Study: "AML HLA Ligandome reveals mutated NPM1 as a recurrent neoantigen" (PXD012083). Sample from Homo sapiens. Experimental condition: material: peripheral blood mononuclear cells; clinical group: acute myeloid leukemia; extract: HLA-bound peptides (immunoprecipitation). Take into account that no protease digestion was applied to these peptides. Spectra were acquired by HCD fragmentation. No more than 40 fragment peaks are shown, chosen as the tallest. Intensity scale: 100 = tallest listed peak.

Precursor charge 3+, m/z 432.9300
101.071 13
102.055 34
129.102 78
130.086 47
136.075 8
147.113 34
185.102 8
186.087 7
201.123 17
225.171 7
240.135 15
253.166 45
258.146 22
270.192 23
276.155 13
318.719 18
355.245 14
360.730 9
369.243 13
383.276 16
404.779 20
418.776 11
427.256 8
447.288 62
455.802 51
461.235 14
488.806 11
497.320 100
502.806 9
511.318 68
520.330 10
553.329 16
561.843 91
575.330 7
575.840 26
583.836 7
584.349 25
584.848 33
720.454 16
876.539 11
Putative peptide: IRIPRTVGQEK
Assignment confidence: 0.99
Mass error: +0.6 ppm
Matched intensity: 60%
Backbone bonds with an ion: 8 of 10
Protein: Glutamine synthetase (GLUL, P15104)
Species: Homo sapiens
Neutral mass: 1295.768 Da
Explained peaks:
101.071 13 immonium Q
102.055 34 immonium E
129.102 78 y1-18
130.086 47 y1-17
136.075 8 unassigned
147.113 34 y1
185.102 8 unassigned
186.087 7 GQ internal
201.123 17 TV internal
225.171 7 unassigned
240.135 15 unassigned
253.166 45 b2-17
258.146 22 y2-18
270.192 23 b2
276.155 13 y2
318.719 18 b5^2+
355.245 14 unassigned
360.730 9 b6-17^2+
369.243 13 b6^2+
383.276 16 b3
404.779 20 unassigned
418.776 11 b7^2+
427.256 8 precursor-17^3+
447.288 62 b8^2+
455.802 51 unassigned
461.235 14 y4
488.806 11 unassigned
497.320 100 unassigned
502.806 9 b9-17^2+
511.318 68 b9^2+
520.330 10 unassigned
553.329 16 unassigned
561.843 91 unassigned
575.330 7 unassigned
575.840 26 b10^2+
583.836 7 y10-17^2+
584.349 25 unassigned
584.848 33 unassigned
720.454 16 b6-17
876.539 11 b8-17